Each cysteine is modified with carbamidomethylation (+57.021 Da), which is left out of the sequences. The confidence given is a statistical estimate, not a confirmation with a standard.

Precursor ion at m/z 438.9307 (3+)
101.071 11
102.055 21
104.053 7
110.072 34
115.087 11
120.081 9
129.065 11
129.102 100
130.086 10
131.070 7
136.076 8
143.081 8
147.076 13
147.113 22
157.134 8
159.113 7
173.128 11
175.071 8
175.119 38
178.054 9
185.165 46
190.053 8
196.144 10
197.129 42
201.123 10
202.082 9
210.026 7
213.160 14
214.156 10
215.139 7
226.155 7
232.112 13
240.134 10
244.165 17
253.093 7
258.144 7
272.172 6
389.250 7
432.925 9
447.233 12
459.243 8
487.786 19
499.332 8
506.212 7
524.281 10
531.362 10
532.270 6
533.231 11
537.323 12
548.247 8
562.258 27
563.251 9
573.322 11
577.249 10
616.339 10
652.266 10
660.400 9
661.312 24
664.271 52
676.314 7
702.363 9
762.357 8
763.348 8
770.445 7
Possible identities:
- QIVSNLEKKQK (45%)
- QLVSNLEKKQK (45%)
Leucine and isoleucine cannot be told apart here.
Neutral mass: 1313.770 Da
Matched peaks for the leading candidate:
m/z 101.071: a1
m/z 102.055: imm E
m/z 129.102: y1-H2O
m/z 130.086: y1-NH3
m/z 147.113: y1
m/z 214.156: a2
m/z 258.144: y2-NH3
m/z 432.925: parent-H2O+++
m/z 487.786: y8++
m/z 524.281: b5-H2O
m/z 531.362: y4
m/z 537.323: y9++
m/z 660.400: y5

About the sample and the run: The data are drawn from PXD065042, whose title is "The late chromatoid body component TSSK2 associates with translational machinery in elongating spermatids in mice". Sample organism: Mus musculus. Experimental condition: strain: C57BL/6; material: testis lysate; treatment: anti-TSSK2 immunoprecipitation; extract: co-immunoprecipitation on Protein G beads. Cleavage enzyme: trypsin. MS2 spectra: HCD, acquired on Q Exactive HF.